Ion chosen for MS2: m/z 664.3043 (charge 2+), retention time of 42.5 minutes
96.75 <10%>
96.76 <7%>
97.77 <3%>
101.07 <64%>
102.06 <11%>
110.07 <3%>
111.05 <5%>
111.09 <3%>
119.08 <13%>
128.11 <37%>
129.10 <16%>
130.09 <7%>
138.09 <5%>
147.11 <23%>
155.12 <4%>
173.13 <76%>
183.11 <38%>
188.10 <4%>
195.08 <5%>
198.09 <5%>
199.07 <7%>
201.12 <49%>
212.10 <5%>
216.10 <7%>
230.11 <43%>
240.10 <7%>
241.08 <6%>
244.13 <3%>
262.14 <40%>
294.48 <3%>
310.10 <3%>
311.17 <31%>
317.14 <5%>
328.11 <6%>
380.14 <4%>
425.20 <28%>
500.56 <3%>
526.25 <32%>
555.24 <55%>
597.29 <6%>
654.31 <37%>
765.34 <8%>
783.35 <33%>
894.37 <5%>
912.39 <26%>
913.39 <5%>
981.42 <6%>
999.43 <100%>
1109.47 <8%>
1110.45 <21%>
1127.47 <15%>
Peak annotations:
147.11,y1
262.14,y2
425.20,y3
526.25,y4
597.29,y5
654.31,y6
783.35,y7
912.39,y8
999.43,y9
201.12,b2
129.10,y1-H2O
130.09,y1-NH3
244.13,y2-H2O
765.34,y7-H2O
981.42,y9-H2O
1109.47,y10-H2O
1110.45,y10-NH3
555.24,y10-H2O++
183.11,b2-H2O
311.17,b3-H2O
173.13,a2
188.10,internal-QS-CO
198.09,internal-QS-H2O
212.10,internal-TQ-H2O
216.10,internal-QS
230.11,internal-TQ
317.14,internal-TQS
380.14,internal-TYD
101.07,imm. Q
102.06,imm. E
Best hit: VTQSEEGATYDK
Assignment confidence: 99%
Elemental formula: C55H86N14O24 | Monoisotopic mass: 1326.5939 Da | Mass error: +0.1 ppm | Intensity explained: 84% | Protein match: 10-formyltetrahydrofolate dehydrogenase (TRIADDRAFT_37496, B3RUH8) | Location: 211-222 | Residues the ladder does not order: V1-T2

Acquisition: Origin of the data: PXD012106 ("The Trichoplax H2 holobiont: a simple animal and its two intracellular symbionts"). Derived from Trichoplax sp. H2. Experimental condition: material: whole animals. Digestion of the proteins employed trypsin. The instrument was Q Exactive, and the fragmentation method was HCD.